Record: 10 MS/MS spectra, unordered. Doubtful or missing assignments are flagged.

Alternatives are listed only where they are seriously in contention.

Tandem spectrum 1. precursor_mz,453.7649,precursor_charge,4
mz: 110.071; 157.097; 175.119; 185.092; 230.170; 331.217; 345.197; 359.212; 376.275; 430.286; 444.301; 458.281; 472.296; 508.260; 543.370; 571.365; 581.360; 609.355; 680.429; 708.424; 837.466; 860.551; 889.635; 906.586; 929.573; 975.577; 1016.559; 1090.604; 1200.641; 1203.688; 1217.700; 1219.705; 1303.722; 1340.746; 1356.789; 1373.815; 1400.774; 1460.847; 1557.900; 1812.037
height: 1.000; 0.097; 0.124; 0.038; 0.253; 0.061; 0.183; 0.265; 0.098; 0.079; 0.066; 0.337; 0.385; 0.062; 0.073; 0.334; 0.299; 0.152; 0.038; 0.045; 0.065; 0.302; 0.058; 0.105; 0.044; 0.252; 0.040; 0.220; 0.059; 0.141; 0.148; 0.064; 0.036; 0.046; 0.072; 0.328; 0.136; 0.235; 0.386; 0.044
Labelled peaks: immonium H at 110.071; y1+ at 175.119; tag ion at 230.170; a1+ at 331.217; b1+ at 359.212; a2+ at 444.301; b2+ at 472.296; a3+ at 581.360; b3+ at 609.355; b5+ at 837.466; y5+ at 860.551; y6+ at 975.577; y7+ at 1090.604; y8+ at 1203.688; y9+ at 1340.746; p+ at 1812.037
Plausible peptides:
* [+229.1629]-ELHLDN[+0.9840]NK[+229.1629]LTR | near certain, 98%
Chemical formula: C73[13C]8H136N20[15N]2O24; Bonds covered: 7 of 10

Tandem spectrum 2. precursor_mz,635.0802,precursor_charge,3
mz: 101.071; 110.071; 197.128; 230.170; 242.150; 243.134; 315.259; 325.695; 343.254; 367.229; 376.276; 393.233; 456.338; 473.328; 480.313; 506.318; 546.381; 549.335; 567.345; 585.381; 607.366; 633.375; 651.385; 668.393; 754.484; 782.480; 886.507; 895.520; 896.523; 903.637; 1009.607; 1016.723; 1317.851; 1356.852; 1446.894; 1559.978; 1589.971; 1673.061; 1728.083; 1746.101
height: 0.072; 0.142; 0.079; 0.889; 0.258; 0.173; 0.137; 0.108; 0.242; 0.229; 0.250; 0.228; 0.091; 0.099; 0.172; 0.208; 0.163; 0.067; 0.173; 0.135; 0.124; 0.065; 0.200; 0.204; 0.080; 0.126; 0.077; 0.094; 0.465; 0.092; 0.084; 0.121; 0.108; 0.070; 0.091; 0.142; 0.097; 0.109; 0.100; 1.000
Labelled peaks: tag ion at 230.170; a1+ at 315.259; b1+ at 343.254; y1+ at 376.276; b2+ at 456.338; y3+ at 546.381; b3+ at 585.381; b6+ at 886.507; y4+ at 903.637; y5+ at 1016.723; y8+ at 1317.851; b8+ at 1356.852; y9+ at 1446.894; y10+ at 1559.978
Plausible peptides:
* [+229.1629]-LLEATELK[+229.1629]GIK[+229.1629] isolated at M+1 | near certain, 99%
Chemical formula: C79[13C]12H159N16[15N]3O23; Bonds covered: 7 of 10

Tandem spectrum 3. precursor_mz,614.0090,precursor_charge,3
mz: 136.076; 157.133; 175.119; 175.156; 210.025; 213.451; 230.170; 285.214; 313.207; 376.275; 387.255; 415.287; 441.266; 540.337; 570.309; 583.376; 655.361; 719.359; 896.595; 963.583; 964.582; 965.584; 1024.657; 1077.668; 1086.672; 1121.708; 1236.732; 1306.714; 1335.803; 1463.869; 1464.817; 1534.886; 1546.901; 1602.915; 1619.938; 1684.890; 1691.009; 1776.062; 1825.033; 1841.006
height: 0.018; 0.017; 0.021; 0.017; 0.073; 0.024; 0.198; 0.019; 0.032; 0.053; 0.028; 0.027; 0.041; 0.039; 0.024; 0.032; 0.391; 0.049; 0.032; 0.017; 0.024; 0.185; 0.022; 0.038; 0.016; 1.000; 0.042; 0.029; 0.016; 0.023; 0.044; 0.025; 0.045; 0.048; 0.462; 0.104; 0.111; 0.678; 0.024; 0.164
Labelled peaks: immonium Y at 136.076; y1+ at 175.119; tag ion at 230.170; b8+ at 1306.714
Plausible peptides:
* [+229.1629]-YNEAAGNK[+229.1629]YVPR | toss-up, 40%

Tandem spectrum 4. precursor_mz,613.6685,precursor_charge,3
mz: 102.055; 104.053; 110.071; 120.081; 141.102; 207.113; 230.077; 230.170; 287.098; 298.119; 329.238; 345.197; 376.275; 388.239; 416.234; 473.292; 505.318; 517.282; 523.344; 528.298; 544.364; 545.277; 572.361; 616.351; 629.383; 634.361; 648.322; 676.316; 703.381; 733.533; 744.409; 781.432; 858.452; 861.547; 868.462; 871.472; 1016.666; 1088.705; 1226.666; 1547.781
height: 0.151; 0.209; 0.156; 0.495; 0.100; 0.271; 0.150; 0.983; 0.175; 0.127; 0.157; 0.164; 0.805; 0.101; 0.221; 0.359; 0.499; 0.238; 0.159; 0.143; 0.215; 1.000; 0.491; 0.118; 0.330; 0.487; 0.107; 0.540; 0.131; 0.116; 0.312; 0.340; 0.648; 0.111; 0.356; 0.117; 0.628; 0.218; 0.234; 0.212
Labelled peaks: immonium E at 102.055; immonium F at 120.081; internal N[+0.9840]N at 230.077; tag ion at 230.170; internal GN[+0.9840]N at 287.098; b1+ at 329.238; y1+ at 376.275; b3+ at 473.292; y2+ at 505.318; a4+ at 544.364; b4+ at 572.361; y3-H2O+ at 616.351; b5+ at 629.383; y3+ at 634.361; b6+ at 744.409; y4+ at 781.432; b7+ at 858.452; y5+ at 868.462
Plausible peptides:
* [+229.1629]-VSGVGN[+0.9840]NISFEEK[+229.1629] | very likely, 95%
Chemical formula: C75[13C]8H133N17[15N]2O27; Bonds covered: 11 of 12

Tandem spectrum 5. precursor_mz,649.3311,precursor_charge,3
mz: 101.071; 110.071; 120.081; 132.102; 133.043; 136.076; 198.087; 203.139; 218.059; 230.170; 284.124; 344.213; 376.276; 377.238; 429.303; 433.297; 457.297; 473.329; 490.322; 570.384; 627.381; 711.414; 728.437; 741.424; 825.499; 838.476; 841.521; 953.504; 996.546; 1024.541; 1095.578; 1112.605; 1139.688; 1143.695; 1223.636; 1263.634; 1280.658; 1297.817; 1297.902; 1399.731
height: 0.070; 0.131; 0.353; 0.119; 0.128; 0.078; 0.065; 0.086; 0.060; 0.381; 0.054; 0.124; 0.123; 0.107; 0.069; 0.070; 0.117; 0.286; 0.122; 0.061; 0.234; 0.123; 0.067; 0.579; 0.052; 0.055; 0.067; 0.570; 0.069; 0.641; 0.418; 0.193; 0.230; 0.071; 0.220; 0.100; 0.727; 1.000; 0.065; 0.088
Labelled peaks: immonium Q at 101.071; immonium H at 110.071; immonium F at 120.081; y1+ at 132.102; immonium C(cam) at 133.043; y2+ at 203.139; internal GC[+57.0215] at 218.059; tag ion at 230.170; internal PDA at 284.124; b1+ at 377.238; b2+ at 490.322; b3+ at 627.381; b4+ at 741.424; b5+ at 838.476; b6+ at 953.504; a7+ at 996.546; b7+ at 1024.541; b8+ at 1095.578; b9+ at 1223.636; b10-NH3+ at 1263.634; b10+ at 1280.658
Plausible peptides:
* [+229.1629]-FLHNPDAAQGFVGC[+57.0215]AL | near certain, 99%
Chemical formula: C85[13C]4H133N22[15N]O24S; Bonds covered: 12 of 15

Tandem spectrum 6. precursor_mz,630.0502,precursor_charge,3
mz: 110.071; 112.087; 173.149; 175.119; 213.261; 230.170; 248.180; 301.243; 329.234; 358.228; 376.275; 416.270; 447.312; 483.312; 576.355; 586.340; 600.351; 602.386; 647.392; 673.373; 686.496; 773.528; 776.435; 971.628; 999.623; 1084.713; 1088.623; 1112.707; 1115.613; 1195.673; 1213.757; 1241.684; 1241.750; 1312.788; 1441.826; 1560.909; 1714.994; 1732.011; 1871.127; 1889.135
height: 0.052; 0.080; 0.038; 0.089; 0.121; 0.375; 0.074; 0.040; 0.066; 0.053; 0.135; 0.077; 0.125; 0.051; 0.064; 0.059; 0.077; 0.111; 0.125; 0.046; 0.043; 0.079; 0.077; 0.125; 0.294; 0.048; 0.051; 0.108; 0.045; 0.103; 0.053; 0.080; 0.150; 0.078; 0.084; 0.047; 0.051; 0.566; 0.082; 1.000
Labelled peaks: tag ion at 230.170; a1+ at 301.243; b1+ at 329.234; y1+ at 376.275; y2+ at 447.312; y3+ at 576.355; y4+ at 647.392; b2+ at 686.496; b3+ at 773.528; y5+ at 776.435; a5+ at 971.628; b5+ at 999.623; a6+ at 1084.713; b6+ at 1112.707; y8+ at 1115.613; a7+ at 1213.757; b7+ at 1241.750; b8+ at 1312.788; b9+ at 1441.826
Plausible peptides:
* [+229.1629]-VK[+229.1629]SPELQ[+0.9840]AEAK[+229.1629] | near certain, 99%
Chemical formula: C76[13C]12H149N16[15N]3O25; Bonds covered: 9 of 10

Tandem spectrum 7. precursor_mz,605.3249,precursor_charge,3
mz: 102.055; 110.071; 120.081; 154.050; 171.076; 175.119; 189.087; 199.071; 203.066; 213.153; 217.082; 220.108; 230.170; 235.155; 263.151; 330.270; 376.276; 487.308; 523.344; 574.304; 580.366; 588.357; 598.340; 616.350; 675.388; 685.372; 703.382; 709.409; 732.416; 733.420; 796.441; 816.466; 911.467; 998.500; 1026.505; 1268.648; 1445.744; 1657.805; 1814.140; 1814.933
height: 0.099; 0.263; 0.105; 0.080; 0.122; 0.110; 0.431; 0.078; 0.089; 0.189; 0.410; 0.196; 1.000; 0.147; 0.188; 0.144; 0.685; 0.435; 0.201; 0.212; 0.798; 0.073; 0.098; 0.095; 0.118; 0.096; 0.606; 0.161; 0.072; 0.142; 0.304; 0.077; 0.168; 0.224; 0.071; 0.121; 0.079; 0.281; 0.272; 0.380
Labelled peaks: immonium E at 102.055; immonium F at 120.081; a2+ at 189.087; b2-H2O+ at 199.071; internal SD at 203.066; b2+ at 217.082; tag ion at 230.170; y1+ at 376.276; internal EK[+229.1629] at 487.308; y2+ at 523.344; y3+ at 580.366; internal EEK[+229.1629]-H2O at 598.340; internal EEK[+229.1629] at 616.350; a4+ at 675.388; b4-H2O+ at 685.372; b4+ at 703.382; y4+ at 709.409; y5+ at 796.441; b5+ at 816.466; y6+ at 911.467; y7+ at 998.500
Plausible peptides:
* SEEK[+229.1629]ISDSEGFK[+229.1629] | near certain, 99%
Chemical formula: C73[13C]8H130N16[15N]2O28; Bonds covered: 9 of 11

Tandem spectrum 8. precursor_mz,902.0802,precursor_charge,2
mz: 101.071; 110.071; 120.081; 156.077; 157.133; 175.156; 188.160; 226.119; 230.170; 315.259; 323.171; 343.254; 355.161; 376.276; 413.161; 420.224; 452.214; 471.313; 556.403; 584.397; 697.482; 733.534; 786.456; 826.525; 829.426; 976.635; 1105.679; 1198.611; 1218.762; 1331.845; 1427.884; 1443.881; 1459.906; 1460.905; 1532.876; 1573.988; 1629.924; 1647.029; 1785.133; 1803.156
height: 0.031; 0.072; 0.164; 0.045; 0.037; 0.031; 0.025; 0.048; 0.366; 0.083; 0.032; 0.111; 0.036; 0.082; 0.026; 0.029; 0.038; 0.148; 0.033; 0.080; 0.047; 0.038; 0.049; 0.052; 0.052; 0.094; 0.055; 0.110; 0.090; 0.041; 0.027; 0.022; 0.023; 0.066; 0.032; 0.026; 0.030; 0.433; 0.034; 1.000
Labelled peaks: immonium Q at 101.071; tag ion at 230.170; a1+ at 315.259; b1+ at 343.254; y1+ at 376.276; b2+ at 471.313; a3+ at 556.403; b3+ at 584.397; b4+ at 697.482; y2+ at 733.534; b5+ at 826.525; y4+ at 976.635; y5+ at 1105.679; y6+ at 1218.762; y7+ at 1331.845; y8+ at 1459.906; y8+ M+1 at 1460.905
Plausible peptides:
* [+229.1629]-IQILEGWK[+229.1629]K[+229.1629] isolated at M+1 | near certain, 99%
Chemical formula: C77[13C]12H147N16[15N]3O19; Bonds covered: 7 of 8

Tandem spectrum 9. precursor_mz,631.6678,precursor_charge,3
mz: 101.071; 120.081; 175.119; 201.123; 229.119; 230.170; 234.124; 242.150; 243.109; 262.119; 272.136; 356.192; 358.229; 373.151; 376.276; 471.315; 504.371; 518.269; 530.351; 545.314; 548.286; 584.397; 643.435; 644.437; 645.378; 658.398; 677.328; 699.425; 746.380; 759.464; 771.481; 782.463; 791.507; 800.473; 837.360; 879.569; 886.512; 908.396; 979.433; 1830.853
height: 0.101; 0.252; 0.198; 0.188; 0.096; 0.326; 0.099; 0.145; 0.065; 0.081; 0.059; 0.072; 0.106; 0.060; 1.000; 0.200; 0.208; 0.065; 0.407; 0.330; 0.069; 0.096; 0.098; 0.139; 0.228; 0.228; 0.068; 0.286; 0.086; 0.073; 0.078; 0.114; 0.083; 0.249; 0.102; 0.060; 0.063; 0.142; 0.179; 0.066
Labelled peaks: immonium Q at 101.071; immonium F at 120.081; y1+ at 175.119; tag ion at 230.170; y4+ at 518.269; b3+ at 545.314; b4+ at 658.398; y6+ at 746.380; b5+ at 771.481; b6+ at 886.512
Plausible peptides:
* [+229.1629]-LSDLIDNFDIQSQR | very likely, 95%
Chemical formula: C79[13C]4H134N21[15N]O28; Bonds covered: 7 of 13
Probably mixed in: [+229.1629]-QLLDTIAAC[+57.0215]EEMLR [z=3] - b2+ at 471.315; y4+ at 548.286; b3+ at 584.397; y5+ at 677.328; b4+ at 699.425; b5+ at 800.473; y6+ at 837.360; y7+ at 908.396; y8+ at 979.433

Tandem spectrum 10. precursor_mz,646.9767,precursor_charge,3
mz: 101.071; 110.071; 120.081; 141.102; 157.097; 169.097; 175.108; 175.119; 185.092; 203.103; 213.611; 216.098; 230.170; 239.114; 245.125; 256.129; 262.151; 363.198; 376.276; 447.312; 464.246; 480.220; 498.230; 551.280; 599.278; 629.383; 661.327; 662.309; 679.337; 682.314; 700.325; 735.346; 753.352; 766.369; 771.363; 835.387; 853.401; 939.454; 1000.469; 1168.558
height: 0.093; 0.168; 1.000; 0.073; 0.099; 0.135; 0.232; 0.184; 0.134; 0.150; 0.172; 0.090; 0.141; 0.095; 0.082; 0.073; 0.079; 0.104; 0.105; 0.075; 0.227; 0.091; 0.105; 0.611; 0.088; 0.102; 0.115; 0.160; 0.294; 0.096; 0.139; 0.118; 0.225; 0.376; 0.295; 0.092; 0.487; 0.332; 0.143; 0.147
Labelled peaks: immonium Q at 101.071; immonium H at 110.071; immonium F at 120.081; internal AP-CO at 141.102; internal AP at 169.097; a2+ at 175.108; y1+ at 175.119; b2-H2O+ at 185.092; b2+ at 203.103; internal SQ at 216.098; internal TH at 239.114; y2-NH3+ at 245.125; b3-H2O+ at 256.129; y2+ at 262.151; y3+ at 363.198; y4+ at 464.246; y5+ at 551.280; b6+ at 599.278; y6-H2O+ at 661.327; y6-NH3+ at 662.309; y6+ at 679.337; b7-H2O+ at 682.314; b7+ at 700.325; b8-H2O+ at 753.352; y7+ at 766.369; b8+ at 771.363; y8-H2O+ at 835.387; y8+ at 853.401; b10+ at 939.454; y9+ at 1000.469; y11+ at 1168.558
Plausible peptides:
* TTASTHTAPAFSSQSTTSR | very likely, 95%
Chemical formula: C79H127N25O32; Bonds covered: 13 of 18

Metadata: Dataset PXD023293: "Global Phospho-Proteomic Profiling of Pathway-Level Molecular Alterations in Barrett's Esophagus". The origin of the sample is Homo sapiens. The peptides come from proteins digested with trypsin. The mass spectrometer used for acquisition was Q Exactive HF-X. Note that fragments of known charge are reported as if singly charged.